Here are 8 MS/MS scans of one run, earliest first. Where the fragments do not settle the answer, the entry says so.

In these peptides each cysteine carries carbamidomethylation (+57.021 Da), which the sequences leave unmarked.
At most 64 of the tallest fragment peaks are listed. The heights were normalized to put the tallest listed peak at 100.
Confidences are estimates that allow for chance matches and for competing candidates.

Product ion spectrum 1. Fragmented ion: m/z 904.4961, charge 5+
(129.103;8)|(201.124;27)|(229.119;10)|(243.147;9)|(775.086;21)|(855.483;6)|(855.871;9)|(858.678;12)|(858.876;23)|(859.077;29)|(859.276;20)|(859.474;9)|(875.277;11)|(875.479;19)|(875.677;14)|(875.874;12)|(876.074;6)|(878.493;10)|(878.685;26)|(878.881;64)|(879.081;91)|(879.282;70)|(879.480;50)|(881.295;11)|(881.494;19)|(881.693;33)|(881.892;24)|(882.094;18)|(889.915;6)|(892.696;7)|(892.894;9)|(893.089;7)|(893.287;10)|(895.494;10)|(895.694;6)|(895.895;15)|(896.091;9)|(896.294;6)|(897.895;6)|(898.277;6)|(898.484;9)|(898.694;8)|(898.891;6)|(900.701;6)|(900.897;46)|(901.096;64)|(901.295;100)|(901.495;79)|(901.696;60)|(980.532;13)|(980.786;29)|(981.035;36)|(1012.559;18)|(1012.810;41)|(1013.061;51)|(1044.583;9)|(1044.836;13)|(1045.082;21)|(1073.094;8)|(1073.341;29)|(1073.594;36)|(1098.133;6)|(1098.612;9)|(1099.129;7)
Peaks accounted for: 775.086 = y17³⁺ | 858.678 = y33⁵⁺ | 881.295 = y34⁵⁺ +I | 229.119 = b2 +DI | 1098.133 = b18²⁺ | 129.103 = y1-H2O | 881.494 = y13-H2O²⁺ | 201.124 = a2 | 900.701 = precursor-H2O⁵⁺ | 900.897 = precursor-NH3⁵⁺ | 858.876 = y33⁵⁺ 13C | 859.077 = y33⁵⁺ 13C2 | 859.276 = y33⁵⁺ 13C3 | 901.096 = precursor-NH3⁵⁺ 13C | 901.295 = precursor-NH3⁵⁺ 13C2 | 901.495 = precursor-NH3⁵⁺ 13C3
Match: DINKKFSVRYYLNLVLIDEEERRYFKQQEVVLWRK as its M+1 isotope - low, 55%

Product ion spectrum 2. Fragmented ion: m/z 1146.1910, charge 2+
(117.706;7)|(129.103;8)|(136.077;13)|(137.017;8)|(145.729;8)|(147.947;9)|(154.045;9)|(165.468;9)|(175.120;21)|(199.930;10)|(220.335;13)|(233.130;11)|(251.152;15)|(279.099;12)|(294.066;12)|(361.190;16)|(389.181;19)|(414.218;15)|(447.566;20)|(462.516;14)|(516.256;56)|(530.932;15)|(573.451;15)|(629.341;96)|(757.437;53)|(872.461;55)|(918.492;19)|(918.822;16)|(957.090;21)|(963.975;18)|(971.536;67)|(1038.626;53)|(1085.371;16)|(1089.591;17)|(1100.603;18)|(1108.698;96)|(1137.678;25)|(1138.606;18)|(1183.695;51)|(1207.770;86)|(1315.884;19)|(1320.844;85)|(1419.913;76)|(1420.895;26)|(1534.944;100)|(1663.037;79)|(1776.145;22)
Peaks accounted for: 175.120 = y1 +R | 1108.698 = y9 | 1207.770 = y10 +V | 1320.844 = y11 +I | 1419.913 = y12 +V | 1534.944 = y13 +D | 1663.037 = y14 +K | 1776.145 = y15 +L | 957.090 = y16²⁺ +H | 1038.626 = y17²⁺ +Y | 516.256 = b4 | 629.341 = b5 +L | 757.437 = b6 +K | 872.461 = b7 +D | 971.536 = b8 +V | 1183.695 = b10 +IV | 361.190 = b3-H2O | 1137.678 = precursor-NH3²⁺ | 251.152 = HL internal | 414.218 = YHL internal | 136.077 = imm. Y
Match: SKYHLKDVIVGKIYFLLVR - very high, 99%
Mods: none; Monoisotopic mass: 2290.3565 Da; Error: +4.8 ppm; Matched intensity: 75%

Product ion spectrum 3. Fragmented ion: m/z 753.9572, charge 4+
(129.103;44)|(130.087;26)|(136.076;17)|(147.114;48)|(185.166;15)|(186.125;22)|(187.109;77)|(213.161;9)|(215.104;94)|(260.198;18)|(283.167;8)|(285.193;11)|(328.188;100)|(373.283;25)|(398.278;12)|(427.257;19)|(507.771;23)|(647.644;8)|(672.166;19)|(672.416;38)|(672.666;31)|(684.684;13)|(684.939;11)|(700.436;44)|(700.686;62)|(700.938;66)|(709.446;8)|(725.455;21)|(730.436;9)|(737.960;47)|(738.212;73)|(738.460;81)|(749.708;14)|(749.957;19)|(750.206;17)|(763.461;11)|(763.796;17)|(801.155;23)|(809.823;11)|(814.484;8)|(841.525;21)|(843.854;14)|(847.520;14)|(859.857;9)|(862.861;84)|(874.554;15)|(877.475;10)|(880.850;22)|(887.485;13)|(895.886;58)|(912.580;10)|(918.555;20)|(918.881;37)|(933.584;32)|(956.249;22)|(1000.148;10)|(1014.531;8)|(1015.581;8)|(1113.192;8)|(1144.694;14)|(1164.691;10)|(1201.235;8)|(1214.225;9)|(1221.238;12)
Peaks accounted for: 147.114 = y1 +K | 260.198 = y2 +I | 373.283 = y3 +I | 730.436 = y6 +EID | 877.475 = y7 +M[+15.9949] | 1014.531 = y8 +H | 507.771 = y8²⁺ | 1144.694 = y18²⁺ | 763.461 = y18³⁺ | 1201.235 = y19²⁺ +I | 801.155 = y19³⁺ | 843.854 = y20³⁺ +K | 862.861 = y21³⁺ +G | 895.886 = y22³⁺ +V | 672.166 = y22⁴⁺ | 933.584 = y23³⁺ +I | 700.436 = y23⁴⁺ | 215.104 = b2 +DV | 328.188 = b3 +I | 427.257 = b4 +V | 725.455 = b7 +GKI | 1000.148 = b17²⁺ | 880.850 = b22³⁺ | 918.555 = b23³⁺ +I | 956.249 = b24³⁺ +I | 129.103 = y1-H2O | 130.087 = y1-NH3 | 187.109 = a2 | 737.960 = precursor-CH4SO⁴⁺ | 749.708 = precursor-NH3⁴⁺ | 185.166 = VI-CO internal | 186.125 = GK internal | 213.161 = VI internal | 285.193 = VGK internal | 398.278 = IVGK internal | 136.076 = imm. Y | 672.416 = y22⁴⁺ 13C | 672.666 = y22⁴⁺ 13C2 | 700.686 = y23⁴⁺ 13C | 700.938 = y23⁴⁺ 13C2 | 738.212 = precursor-CH4SO⁴⁺ 13C | 738.460 = precursor-CH4SO⁴⁺ 13C2 | 749.957 = precursor-NH3⁴⁺ 13C | 750.206 = precursor-NH3⁴⁺ 13C2 | 763.796 = y18³⁺ 13C
Match: DVIVGKIYFLLVRIKIKHM[+15.9949]EIDIIK - very high, 99%
Mods: oxidation on M19; Monoisotopic mass: 3011.7973 Da; Error: +0.8 ppm; Matched intensity: 86%; Source protein: Vacuolar protein sorting-associated protein 26B (VPS26B, Q4G0F5); Organism: Homo sapiens

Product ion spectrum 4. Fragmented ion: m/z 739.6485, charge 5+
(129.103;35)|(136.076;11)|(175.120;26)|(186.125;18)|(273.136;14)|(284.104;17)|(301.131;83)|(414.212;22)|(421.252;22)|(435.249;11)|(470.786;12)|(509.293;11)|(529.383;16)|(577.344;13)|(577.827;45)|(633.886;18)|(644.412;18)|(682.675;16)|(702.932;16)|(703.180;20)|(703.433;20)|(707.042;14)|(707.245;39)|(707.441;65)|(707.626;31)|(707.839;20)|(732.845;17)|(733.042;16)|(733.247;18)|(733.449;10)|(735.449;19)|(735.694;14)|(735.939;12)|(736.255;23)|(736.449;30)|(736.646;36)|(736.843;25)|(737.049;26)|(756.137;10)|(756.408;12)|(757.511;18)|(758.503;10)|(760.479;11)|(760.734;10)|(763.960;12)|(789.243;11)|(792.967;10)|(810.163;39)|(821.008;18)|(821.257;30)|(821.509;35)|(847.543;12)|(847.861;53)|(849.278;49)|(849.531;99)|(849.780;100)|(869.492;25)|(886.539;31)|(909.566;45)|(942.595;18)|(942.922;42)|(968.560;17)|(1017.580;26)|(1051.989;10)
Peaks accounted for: 175.120 = y1 +R | 529.383 = y4 +IIK | 644.412 = y5 +D | 886.539 = y7 +EI | 1017.580 = y8 +M | 509.293 = y8²⁺ | 577.827 = y9²⁺ +H | 810.163 = y19³⁺ | 847.861 = y20³⁺ +I | 909.566 = y22³⁺ +GK | 942.595 = y23³⁺ +V | 707.042 = y29⁵⁺ | 301.131 = b2 +YH | 414.212 = b3 +L | 756.408 = b6 +KDV | 869.492 = b7 +I | 435.249 = b7²⁺ | 968.560 = b8 +V | 577.344 = b10²⁺ +GK | 633.886 = b11²⁺ +I | 847.543 = b21³⁺ | 273.136 = a2 | 136.076 = imm. Y | 707.245 = y29⁵⁺ 13C | 707.441 = y29⁵⁺ 13C2 | 942.922 = y23³⁺ 13C
Match: YHLKDVIVGKIYFLLVRIKIKHMEIDIIKR - high, 90%
Mods: none; Monoisotopic mass: 3693.2048 Da; Error: +0.4 ppm; Matched intensity: 45%; Source protein: Vacuolar protein sorting-associated protein 26B (VPS26B, Q4G0F5); Organism: Homo sapiens

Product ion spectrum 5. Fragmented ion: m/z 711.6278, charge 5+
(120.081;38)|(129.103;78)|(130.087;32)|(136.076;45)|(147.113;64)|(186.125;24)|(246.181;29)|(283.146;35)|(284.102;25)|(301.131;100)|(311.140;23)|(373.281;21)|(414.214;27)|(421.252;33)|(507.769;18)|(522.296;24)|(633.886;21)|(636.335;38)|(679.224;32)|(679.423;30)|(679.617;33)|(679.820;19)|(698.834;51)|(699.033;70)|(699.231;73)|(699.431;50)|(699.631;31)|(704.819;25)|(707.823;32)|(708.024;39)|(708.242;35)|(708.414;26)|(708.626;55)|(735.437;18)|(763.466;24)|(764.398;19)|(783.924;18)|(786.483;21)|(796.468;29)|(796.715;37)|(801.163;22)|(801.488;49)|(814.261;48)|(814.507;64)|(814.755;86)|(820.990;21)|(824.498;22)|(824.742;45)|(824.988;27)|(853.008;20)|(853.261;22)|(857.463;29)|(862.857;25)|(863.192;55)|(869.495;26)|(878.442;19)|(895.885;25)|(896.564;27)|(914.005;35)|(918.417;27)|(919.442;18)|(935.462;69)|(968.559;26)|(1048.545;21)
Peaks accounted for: 147.113 = y1 +K | 373.281 = y3 +II | 507.769 = y8²⁺ | 763.466 = y18³⁺ | 801.163 = y19³⁺ +I | 862.857 = y21³⁺ +GK | 895.885 = y22³⁺ +V | 301.131 = b2 +YH | 414.214 = b3 +L | 869.495 = b7 | 968.559 = b8 +V | 633.886 = b11²⁺ +GKI | 129.103 = y1-H2O | 130.087 = y1-NH3 | 698.834 = precursor-CH4SO⁵⁺ | 708.024 = precursor-H2O⁵⁺ | 120.081 = imm. F | 136.076 = imm. Y | 699.033 = precursor-CH4SO⁵⁺ 13C | 699.231 = precursor-CH4SO⁵⁺ 13C2 | 699.431 = precursor-CH4SO⁵⁺ 13C3 | 863.192 = y21³⁺ 13C
Match: YHLKDVIVGKIYFLLVRIKIKHM[+15.9949]EIDIIK - high, 90%
Mods: oxidation on M23; Monoisotopic mass: 3553.0986 Da; Error: +1.1 ppm; Matched intensity: 41%; Source protein: Vacuolar protein sorting-associated protein 26B (VPS26B, Q4G0F5); Organism: Homo sapiens

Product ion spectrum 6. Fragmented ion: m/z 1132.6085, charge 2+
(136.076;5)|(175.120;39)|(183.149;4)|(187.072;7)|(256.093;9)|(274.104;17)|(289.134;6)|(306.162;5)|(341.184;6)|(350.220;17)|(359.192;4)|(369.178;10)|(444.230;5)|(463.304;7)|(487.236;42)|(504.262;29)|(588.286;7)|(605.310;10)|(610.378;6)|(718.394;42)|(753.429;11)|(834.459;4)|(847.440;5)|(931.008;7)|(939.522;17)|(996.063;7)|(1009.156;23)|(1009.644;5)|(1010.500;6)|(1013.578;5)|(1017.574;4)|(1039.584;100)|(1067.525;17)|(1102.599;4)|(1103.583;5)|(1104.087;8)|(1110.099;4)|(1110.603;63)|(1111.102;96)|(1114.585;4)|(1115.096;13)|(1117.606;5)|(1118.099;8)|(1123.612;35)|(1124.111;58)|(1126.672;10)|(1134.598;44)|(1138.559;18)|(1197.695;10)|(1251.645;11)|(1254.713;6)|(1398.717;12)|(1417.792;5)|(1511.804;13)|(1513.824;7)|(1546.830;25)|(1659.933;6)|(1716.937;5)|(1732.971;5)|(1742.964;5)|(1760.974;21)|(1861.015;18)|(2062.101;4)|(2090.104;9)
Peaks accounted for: 175.120 = y1 +R | 306.162 = y2 +M | 504.262 = y4 +PT | 605.310 = y5 +T | 718.394 = y6 +L | 847.440 = y7 +E | 1010.500 = y8 +Y | 1067.525 = y9 +G | 1138.559 = y10 +A | 1251.645 = y11 +L | 1398.717 = y12 +F | 1511.804 = y13 +L | 834.459 = y14²⁺ +R | 939.522 = y16²⁺ +PI | 996.063 = y17²⁺ +I | 1039.584 = y18²⁺ +S | 187.072 = b2 +GE | 274.104 = b3 +S | 753.429 = b7 | 1013.578 = b9 +LF | 1126.672 = b10 +L | 1197.695 = b11 +A | 1254.713 = b12 +G | 1417.792 = b13 +Y | 1546.830 = b14 +E | 1659.933 = b15 +L | 1760.974 = b16 +T | 2090.104 = b19 +PTM | 289.134 = y2-NH3 | 487.236 = y4-NH3 | 588.286 = y5-NH3 | 1861.015 = y16-NH3 | 931.008 = y16-NH3²⁺ | 256.093 = b3-H2O | 369.178 = b4-H2O | 1742.964 = b16-H2O | 1732.971 = a16 | 2062.101 = a19 | 1123.612 = precursor-H2O²⁺ | 1124.111 = precursor-NH3²⁺ | 136.076 = imm. Y
Match: GESIPIRLFLAGYELTPTMR - very high, 99%
Mods: none; Monoisotopic mass: 2263.2035 Da; Error: -0.5 ppm; Matched intensity: 66%; Source protein: Vacuolar protein sorting-associated protein 26B (VPS26B, Q4G0F5); Organism: Homo sapiens

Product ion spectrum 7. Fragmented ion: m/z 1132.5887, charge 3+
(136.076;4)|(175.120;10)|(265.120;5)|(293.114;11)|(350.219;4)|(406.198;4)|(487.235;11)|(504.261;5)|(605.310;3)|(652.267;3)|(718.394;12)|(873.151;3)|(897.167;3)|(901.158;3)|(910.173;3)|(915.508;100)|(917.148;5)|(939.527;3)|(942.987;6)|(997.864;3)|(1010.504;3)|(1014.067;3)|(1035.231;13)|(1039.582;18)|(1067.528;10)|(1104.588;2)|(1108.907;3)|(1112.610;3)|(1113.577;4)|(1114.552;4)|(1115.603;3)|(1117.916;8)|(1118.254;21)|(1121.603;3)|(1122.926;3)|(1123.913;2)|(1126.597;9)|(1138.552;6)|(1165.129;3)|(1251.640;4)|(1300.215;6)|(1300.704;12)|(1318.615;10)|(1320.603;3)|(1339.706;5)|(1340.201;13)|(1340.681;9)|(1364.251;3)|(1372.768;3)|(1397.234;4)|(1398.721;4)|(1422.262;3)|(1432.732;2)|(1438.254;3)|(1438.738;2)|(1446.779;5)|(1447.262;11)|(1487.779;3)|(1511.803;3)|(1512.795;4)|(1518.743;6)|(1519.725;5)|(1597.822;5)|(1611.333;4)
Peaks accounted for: 175.120 = y1 +R | 504.261 = y4 +PTM | 605.310 = y5 +T | 718.394 = y6 +L | 1010.504 = y8 +YE | 1067.528 = y9 +G | 1138.552 = y10 +A | 1251.640 = y11 +L | 1398.721 = y12 +F | 1511.803 = y13 +L | 939.527 = y16²⁺ +PIR | 1039.582 = y18²⁺ +SI | 1372.768 = y25²⁺ | 1035.231 = y28³⁺ +IMD | 293.114 = b2 +YE | 406.198 = b3 +I | 652.267 = b5 +MD | 1318.615 = b12 | 1518.743 = b14 +SI | 942.987 = b17²⁺ +PIR | 1165.129 = b21²⁺ | 1339.706 = b24²⁺ +GYE | 1446.779 = b26²⁺ +LT | 1611.333 = b29²⁺ +PTM | 487.235 = y4-NH3 | 1300.215 = y23-NH3²⁺ | 1364.251 = y25-NH3²⁺ | 1114.552 = b10-H2O | 1438.254 = b26-NH3²⁺ | 265.120 = a2 | 1126.597 = precursor-H2O³⁺ | 136.076 = imm. Y | 1340.201 = b24²⁺ 13C | 1512.795 = y13 13C
Match: YEIMDGAPVRGESIPIRLFLAGYELTPTMR - very high, 99%
Mods: none; Monoisotopic mass: 3394.7418 Da; Error: +0.7 ppm; Matched intensity: 48%; Source protein: Vacuolar protein sorting-associated protein 26B (VPS26B, Q4G0F5); Organism: Homo sapiens

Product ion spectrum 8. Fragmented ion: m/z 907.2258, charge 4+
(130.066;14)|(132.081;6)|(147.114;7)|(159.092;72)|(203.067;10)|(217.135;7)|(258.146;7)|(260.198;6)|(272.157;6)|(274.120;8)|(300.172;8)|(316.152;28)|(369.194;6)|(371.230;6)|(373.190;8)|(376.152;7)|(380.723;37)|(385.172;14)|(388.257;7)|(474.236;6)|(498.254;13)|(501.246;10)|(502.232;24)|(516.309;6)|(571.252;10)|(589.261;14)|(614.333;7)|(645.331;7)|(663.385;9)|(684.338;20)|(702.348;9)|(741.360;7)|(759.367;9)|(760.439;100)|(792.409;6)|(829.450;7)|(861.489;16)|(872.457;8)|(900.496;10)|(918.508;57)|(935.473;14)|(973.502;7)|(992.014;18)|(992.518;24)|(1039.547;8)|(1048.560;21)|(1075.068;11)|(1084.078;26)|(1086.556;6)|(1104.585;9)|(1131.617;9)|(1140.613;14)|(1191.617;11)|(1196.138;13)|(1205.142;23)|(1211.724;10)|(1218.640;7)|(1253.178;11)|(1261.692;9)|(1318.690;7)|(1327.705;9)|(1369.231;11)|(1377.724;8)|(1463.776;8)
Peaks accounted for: 147.114 = y1 +K | 260.198 = y2 +L | 388.257 = y3 +Q | 663.385 = y5 +FQ | 760.439 = y6 +P | 380.723 = y6²⁺ | 861.489 = y7 +T | 918.508 = y8 +G | 1104.585 = y9 +W | 1191.617 = y10 +S | 935.473 = y15²⁺ | 992.014 = y16²⁺ +L | 1048.560 = y17²⁺ +I | 1084.078 = y18²⁺ +A | 1140.613 = y19²⁺ +L | 1205.142 = y20²⁺ +E | 1261.692 = y21²⁺ +I | 1377.724 = y23²⁺ +TM | 203.067 = b2 +SD | 316.152 = b3 +I | 502.232 = b4 +W | 589.261 = b5 +S | 702.348 = b6 +L | 759.367 = b7 +G | 872.457 = b8 +I | 973.502 = b9 +T | 371.230 = y3-NH3 | 900.496 = y8-H2O | 1039.547 = y17-H2O²⁺ | 1075.068 = y18-H2O²⁺ | 1131.617 = y19-H2O²⁺ | 1196.138 = y20-H2O²⁺ | 1253.178 = y21-NH3²⁺ | 1318.690 = y22-NH3²⁺ | 571.252 = b5-H2O | 684.338 = b6-H2O | 741.360 = b7-H2O | 474.236 = a4 | 258.146 = SLG internal | 274.120 = WS internal | 300.172 = IW internal | 373.190 = PFQ internal | 376.152 = PYD internal | 501.246 = PFQQ internal | 614.333 = PFQQL internal | 159.092 = imm. W | 992.518 = y16²⁺ 13C
Match: SDIWSLGITMIELAILRFPYDSWGTPFQQLK - very high, 99%
Mods: none; Monoisotopic mass: 3624.8691 Da; Error: +1.4 ppm; Matched intensity: 84%; Source protein: Dual specificity mitogen-activated protein kinase kinase 6 (MAP2K6, P52564); Organism: Homo sapiens

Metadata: The sample under study is from Homo sapiens. Protein cleavage by trypsin. MS/MS fragmentation: HCD.